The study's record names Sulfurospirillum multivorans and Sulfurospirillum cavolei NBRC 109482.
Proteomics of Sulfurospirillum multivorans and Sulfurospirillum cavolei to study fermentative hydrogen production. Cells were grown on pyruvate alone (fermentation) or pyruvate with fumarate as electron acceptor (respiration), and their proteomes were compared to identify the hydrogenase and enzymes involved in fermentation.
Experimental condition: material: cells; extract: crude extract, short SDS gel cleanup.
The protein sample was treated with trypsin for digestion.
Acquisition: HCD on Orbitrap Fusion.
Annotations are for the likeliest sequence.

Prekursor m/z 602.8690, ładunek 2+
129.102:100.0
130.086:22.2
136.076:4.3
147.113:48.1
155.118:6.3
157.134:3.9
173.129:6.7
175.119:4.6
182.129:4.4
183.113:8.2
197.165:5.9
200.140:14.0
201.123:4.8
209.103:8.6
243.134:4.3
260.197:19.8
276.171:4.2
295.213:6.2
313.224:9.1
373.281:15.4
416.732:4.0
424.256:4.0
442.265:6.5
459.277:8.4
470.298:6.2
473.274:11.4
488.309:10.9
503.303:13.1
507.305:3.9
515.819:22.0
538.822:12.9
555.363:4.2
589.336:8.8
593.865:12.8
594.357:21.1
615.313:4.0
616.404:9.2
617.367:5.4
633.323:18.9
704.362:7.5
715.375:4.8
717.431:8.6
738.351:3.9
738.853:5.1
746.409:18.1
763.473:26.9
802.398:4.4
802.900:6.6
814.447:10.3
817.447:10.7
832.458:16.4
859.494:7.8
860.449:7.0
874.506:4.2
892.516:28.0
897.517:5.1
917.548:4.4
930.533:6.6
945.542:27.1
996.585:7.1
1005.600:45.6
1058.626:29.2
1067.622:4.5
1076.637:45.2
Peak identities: 147.11 y1 +K, 260.20 y2 +I, 373.28 y3 +I, 488.31 y4 +D, 616.40 y5 +K, 763.47 y6 +F, 892.52 y7 +E, 1005.60 y8 +L, 503.30 y8^2+, 1076.64 y9 +A, 538.82 y9^2+, 200.14 b2 +KA, 313.22 b3 +L, 442.27 b4 +E, 589.34 b5 +F, 717.43 b6 +K, 832.46 b7 +D, 416.73 b7^2+, 945.54 b8 +I, 473.27 b8^2+, 1058.63 b9 +I, 129.10 y1-H2O, 130.09 y1-NH3, 470.30 y4-H2O, 874.51 y7-H2O, 182.13 b2-H2O, 183.11 b2-NH3, 295.21 b3-H2O, 424.26 b4-H2O, 814.45 b7-H2O, 917.55 a8, 593.87 prec-H2O^2+, 594.36 prec-NH3^2+, 243.13 internal-LE, 276.17 internal-FK
What it could be:
1) KALEFKDIIK (prob. 0.99)
Molecular formula: C57H97N13O15
Bonds covered: 9 of 9
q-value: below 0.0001
Source protein: Aspartate ammonia-lyase (aspA2, A0AA86E0R0)
Observed mass: 1203.723 Da